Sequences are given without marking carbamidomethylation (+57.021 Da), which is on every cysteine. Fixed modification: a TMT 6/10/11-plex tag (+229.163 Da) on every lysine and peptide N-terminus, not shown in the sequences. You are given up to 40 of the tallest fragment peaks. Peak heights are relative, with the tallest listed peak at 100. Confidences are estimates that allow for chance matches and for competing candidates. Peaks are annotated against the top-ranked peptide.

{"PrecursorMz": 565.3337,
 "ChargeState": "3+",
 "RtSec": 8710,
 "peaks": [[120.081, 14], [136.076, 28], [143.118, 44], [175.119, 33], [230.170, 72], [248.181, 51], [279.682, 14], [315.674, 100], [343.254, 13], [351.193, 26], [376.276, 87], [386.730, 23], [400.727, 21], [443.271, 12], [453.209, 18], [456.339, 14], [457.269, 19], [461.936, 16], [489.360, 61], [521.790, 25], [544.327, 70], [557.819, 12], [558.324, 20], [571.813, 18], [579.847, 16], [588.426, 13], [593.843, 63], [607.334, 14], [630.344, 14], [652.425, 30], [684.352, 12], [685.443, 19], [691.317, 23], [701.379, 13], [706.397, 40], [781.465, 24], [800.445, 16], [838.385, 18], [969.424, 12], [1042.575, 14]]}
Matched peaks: y1+ +K = 376.276; y2+ +L = 489.360; y3+ +Y = 652.425; y4+ +E = 781.465; b3+ +RED = 630.344; b3++ = 315.674; b4+ +A = 701.379; b4++ = 351.193; b5+ +V = 800.445; b5++ = 400.727; b6++ +L = 457.269; b7+ +E = 1042.575; b7++ = 521.790; b4-NH3+ = 684.352; immonium Y = 136.076; intact tag = 230.170
ID: REDAVLEYLK
Reliability: almost certain, 99%
Other contenders: none close
Modified residues: only the fixed ones
Protein match: Moesin (MSN, P26038)
Taxon: Homo sapiens
Peptide ends: one end was not made by the enzyme

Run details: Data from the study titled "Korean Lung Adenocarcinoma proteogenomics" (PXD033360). The origin of the sample is Homo sapiens. Sample conditions: material: lung tissue; clinical group: never-smoker lung adenocarcinoma without EGFR or ALK alteration; extract: tryptic peptides, high-pH reversed-phase fraction, global proteome; fraction: 11. Digestion of the proteins employed trypsin. Spectra were acquired by HCD fragmentation; the instrument was Q Exactive.